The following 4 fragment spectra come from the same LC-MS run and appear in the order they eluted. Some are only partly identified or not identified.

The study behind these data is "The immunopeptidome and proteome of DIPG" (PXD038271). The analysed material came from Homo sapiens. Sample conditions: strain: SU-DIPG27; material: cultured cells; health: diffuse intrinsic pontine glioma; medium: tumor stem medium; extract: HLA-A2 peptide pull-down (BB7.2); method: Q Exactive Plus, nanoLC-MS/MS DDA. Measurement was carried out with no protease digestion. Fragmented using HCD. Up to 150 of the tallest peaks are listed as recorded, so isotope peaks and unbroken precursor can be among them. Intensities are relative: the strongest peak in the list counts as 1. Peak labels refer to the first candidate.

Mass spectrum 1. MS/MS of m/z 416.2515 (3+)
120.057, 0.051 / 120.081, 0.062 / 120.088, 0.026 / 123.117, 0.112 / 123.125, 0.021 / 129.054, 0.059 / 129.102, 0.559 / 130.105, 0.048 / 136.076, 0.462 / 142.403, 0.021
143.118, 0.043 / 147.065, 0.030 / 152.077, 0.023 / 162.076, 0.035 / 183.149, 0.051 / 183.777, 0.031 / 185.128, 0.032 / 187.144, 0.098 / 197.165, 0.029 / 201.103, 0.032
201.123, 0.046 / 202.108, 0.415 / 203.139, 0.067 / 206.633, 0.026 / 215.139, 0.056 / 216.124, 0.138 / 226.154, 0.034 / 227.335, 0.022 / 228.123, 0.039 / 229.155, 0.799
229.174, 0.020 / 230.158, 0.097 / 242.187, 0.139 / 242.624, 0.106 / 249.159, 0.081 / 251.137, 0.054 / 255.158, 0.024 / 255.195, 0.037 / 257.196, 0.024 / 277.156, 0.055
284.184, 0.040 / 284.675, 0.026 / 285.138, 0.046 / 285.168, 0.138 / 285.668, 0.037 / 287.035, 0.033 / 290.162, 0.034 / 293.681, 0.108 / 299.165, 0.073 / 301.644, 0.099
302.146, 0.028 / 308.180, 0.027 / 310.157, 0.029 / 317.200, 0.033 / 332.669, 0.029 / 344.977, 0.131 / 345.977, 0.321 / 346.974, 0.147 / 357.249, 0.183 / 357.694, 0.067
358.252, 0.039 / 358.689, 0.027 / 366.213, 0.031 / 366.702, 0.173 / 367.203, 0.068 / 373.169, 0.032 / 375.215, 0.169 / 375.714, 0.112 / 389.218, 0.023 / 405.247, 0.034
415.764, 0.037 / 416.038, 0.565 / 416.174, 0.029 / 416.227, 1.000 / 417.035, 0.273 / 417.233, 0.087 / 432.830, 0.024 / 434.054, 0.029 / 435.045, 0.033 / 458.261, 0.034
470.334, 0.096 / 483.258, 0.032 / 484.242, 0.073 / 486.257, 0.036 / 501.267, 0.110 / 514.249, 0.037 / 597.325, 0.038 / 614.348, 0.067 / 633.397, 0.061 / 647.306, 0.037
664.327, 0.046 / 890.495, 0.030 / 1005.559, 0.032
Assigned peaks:
229.155 → y2+
357.249 → y3+
470.334 → y4+
633.397 → y5+
317.200 → y5++
257.196 → b2+
129.102 → b2++
501.267 → b4+
251.137 → b4++
614.348 → b5+
890.495 → b7+
483.258 → b4-H2O+
484.242 → b4-NH3+
242.624 → b4-NH3++
597.325 → b5-NH3+
299.165 → b5-NH3++
226.154 → int(KP)
242.187 → int(LK)
249.159 → int(LY-CO)
277.156 → int(LY)
373.169 → int(KED)
405.247 → int(YLK)
486.257 → int(KEDL)
136.076 → Y immonium
230.158 → y2+ iso1
358.252 → y3+ iso1
Candidate: KKEDLYLKPI
Certainty: 99%
Lower-ranked matches: -
Chemical formula: C59H99N13O16
Calculated monoisotopic mass: 1245.7333 Da
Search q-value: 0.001
Measured neutral mass: 1245.733 Da

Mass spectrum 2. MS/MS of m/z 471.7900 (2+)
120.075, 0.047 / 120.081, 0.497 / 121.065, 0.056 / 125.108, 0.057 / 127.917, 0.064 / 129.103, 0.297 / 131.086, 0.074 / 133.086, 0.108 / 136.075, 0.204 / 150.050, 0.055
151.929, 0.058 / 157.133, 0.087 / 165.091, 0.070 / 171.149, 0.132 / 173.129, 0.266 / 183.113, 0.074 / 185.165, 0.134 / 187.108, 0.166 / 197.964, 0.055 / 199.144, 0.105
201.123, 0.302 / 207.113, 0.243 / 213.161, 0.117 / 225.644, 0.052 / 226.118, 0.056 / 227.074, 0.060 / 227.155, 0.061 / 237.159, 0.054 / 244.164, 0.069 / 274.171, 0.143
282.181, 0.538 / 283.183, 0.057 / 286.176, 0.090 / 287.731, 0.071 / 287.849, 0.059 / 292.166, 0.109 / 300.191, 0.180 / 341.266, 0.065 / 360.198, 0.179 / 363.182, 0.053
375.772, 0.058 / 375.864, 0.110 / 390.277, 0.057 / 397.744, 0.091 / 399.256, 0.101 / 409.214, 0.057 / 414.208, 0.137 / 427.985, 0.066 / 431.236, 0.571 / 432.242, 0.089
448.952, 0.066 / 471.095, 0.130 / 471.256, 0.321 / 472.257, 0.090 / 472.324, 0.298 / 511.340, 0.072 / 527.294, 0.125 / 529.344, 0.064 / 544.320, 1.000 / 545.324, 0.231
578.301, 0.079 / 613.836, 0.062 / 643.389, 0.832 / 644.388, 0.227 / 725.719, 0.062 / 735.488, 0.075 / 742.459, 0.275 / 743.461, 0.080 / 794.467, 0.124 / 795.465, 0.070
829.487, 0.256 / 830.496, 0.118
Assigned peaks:
360.198 → y3+
431.236 → y4+
544.320 → y5+
643.389 → y6+
742.459 → y7+
829.487 → y8+
201.123 → b2+
300.191 → b3+
399.256 → b4+
414.208 → y4-NH3+
527.294 → y5-NH3+
183.113 → b2-H2O+
282.181 → b3-H2O+
173.129 → a2+
171.149 → int(VV-CO)
185.165 → int(VI-CO)
187.108 → int(SV)
199.144 → int(VV)
213.161 → int(VI)
286.176 → int(SVV)
283.183 → b3-H2O+ iso1
432.242 → y4+ iso1
545.324 → y5+ iso1
644.388 → y6+ iso1
743.461 → y7+ iso1
830.496 → y8+ iso1
Candidate: LSVVIAARN
Certainty: 99%
Lower-ranked matches: -
Chemical formula: C41H75N13O12
Calculated monoisotopic mass: 941.5658 Da
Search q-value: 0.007
Measured neutral mass: 941.565 Da

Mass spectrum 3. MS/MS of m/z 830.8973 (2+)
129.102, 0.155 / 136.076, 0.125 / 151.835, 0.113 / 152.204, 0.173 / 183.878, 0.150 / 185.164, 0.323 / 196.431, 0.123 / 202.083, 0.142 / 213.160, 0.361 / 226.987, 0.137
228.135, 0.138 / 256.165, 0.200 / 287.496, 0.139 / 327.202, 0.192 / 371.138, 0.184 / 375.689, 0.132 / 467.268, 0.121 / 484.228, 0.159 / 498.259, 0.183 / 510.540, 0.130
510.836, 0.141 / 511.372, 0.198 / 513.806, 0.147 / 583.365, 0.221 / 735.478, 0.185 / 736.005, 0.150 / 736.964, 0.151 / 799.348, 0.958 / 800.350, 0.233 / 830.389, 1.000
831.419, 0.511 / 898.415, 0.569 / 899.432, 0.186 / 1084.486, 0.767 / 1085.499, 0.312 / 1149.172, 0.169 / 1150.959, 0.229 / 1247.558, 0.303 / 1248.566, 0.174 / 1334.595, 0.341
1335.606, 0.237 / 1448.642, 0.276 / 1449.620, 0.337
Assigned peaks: none made
Candidate: none found
Measured neutral mass: 1659.780 Da

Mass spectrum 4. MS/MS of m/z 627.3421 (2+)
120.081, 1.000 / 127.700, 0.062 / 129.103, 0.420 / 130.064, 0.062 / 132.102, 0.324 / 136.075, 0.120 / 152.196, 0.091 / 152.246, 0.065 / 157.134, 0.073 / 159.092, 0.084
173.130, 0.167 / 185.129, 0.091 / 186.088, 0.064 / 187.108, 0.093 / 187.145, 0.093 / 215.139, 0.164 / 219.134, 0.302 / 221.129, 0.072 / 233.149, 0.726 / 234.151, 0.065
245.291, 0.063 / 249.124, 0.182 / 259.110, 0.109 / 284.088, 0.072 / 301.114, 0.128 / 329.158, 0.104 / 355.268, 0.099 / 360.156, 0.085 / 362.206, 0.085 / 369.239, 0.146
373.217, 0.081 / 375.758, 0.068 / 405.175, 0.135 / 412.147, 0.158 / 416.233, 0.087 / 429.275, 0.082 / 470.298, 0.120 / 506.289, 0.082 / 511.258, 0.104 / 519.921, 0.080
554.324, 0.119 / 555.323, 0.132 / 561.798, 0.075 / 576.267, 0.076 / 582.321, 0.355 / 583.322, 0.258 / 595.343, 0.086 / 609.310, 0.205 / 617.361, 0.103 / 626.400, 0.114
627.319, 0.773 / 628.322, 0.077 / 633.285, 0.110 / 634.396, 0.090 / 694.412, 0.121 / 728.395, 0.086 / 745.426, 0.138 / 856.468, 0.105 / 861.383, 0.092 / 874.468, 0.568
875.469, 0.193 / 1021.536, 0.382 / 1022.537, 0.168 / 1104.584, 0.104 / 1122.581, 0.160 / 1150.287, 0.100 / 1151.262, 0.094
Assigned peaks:
132.102 → y1+
233.149 → y2+
355.268 → b3+
470.298 → b4+
617.361 → b5+
745.426 → b6+
373.217 → b6++
874.468 → b7+
1021.536 → b8+
1122.581 → b9+
561.798 → b9++
215.139 → y2-H2O+
362.206 → y3-H2O+
728.395 → b6-NH3+
856.468 → b7-H2O+
1104.584 → b9-H2O+
221.129 → int(FT-CO)
249.124 → int(FT)
405.175 → int(FQE)
120.081 → F immonium
234.151 → y2+ iso1
875.469 → b7+ iso1
1022.537 → b8+ iso1
Candidate: KLLDFQEFTL
Certainty: 99%
Lower-ranked matches: -
Chemical formula: C60H92N12O17
Calculated monoisotopic mass: 1252.6703 Da
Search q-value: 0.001
Measured neutral mass: 1252.670 Da